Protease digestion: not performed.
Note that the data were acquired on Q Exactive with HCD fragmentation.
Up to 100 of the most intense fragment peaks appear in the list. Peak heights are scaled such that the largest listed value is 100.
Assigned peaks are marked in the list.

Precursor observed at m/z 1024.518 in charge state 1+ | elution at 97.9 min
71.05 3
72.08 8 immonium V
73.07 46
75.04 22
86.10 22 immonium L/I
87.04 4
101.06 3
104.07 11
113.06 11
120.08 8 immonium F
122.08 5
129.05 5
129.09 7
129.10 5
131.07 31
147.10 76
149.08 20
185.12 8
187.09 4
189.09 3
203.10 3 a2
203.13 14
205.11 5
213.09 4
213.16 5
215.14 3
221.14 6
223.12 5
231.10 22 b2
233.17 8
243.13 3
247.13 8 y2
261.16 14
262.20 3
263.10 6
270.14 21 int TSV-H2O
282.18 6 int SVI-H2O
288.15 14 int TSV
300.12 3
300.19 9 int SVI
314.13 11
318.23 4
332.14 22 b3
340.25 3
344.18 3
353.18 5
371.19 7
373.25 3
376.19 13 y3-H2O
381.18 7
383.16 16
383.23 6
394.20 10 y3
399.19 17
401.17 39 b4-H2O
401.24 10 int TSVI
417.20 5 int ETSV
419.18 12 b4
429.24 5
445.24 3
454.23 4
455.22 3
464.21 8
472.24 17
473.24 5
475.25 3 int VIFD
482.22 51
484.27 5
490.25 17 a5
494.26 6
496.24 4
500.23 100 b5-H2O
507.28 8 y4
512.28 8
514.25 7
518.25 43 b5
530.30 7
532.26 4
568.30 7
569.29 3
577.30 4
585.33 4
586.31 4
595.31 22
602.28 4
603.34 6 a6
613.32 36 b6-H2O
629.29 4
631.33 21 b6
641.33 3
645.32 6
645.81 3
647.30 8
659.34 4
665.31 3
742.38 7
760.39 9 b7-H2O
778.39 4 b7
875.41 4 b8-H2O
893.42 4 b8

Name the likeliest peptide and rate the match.
TETSVIFDI (0.99)

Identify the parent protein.
Regulator of MON1-CCZ1 complex (RMC1, Q96DM3), residues 282 to 290.